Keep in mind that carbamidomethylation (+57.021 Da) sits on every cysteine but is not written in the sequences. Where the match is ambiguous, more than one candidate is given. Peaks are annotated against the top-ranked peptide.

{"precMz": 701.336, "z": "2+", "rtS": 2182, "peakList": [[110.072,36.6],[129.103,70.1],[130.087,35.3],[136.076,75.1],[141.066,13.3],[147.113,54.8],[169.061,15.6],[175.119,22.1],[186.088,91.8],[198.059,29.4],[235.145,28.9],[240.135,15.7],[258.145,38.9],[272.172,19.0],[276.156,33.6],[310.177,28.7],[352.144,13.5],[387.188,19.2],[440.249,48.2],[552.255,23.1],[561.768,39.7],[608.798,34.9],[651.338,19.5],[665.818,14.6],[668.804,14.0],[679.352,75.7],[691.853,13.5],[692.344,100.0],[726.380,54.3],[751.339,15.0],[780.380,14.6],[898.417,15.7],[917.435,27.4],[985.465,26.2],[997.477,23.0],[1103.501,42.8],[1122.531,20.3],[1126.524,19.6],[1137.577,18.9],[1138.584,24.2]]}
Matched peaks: y1 +K (147.113); y2 +E (276.156); y5 +FVE (651.338); y6 +E (780.380); y7 +H (917.435); y9 +GE (1103.501); y9++ (552.255); y10++ +L (608.798); y11++ +N (665.818); b2 +AN (186.088); b7 (751.339); b9 +FV (997.477); b10 +E (1126.524); y1-H2O (129.103); y1-NH3 (130.087); y2-H2O (258.145); y3-H2O (387.188); b2-NH3 (169.061); H immonium (110.072)
Best candidate: ANLGEHEFVEEK - near certain, 99%
Mods: none
Share of listed intensity explained: 48%
Cleavages seen: 9 of 11
Protein match: SUMO-activating enzyme subunit 1 (SAE1, Q9UBE0)
Species: Homo sapiens
Precursor neutral mass: 1400.657 Da

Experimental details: The specimen is from Homo sapiens. The sample: material: bladder tissue; method: LC-MS/MS, Q Exactive HF. Method used for fragmentation: HCD.